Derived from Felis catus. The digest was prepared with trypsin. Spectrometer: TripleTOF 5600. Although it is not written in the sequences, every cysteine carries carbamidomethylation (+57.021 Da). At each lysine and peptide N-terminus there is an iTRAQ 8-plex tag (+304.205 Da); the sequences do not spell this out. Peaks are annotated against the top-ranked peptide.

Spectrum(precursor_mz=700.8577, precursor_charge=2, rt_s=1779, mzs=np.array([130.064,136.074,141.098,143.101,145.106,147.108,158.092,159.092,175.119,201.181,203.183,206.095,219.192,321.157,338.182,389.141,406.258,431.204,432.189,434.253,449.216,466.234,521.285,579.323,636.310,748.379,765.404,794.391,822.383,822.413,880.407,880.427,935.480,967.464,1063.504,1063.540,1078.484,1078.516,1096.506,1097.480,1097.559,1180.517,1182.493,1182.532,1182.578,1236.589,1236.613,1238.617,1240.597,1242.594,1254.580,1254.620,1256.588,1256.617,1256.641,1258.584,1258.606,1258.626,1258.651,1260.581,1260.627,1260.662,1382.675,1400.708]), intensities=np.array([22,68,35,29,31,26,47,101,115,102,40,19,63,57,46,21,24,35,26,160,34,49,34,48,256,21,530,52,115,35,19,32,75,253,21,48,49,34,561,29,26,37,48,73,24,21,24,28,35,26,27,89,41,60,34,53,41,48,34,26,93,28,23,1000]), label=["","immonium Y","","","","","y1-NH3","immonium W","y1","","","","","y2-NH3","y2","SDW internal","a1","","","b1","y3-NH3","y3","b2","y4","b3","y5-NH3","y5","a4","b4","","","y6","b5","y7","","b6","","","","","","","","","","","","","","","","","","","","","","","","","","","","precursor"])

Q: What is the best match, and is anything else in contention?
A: ESDWLQYR, 0.99

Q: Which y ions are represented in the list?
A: y1, y2, y3, y4, y5, y6 and y7.

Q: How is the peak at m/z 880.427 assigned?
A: The signal at m/z 880.427 is annotated y6: the last 6 residues (DWLQYR), charge 1+.

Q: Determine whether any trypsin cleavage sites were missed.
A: None present.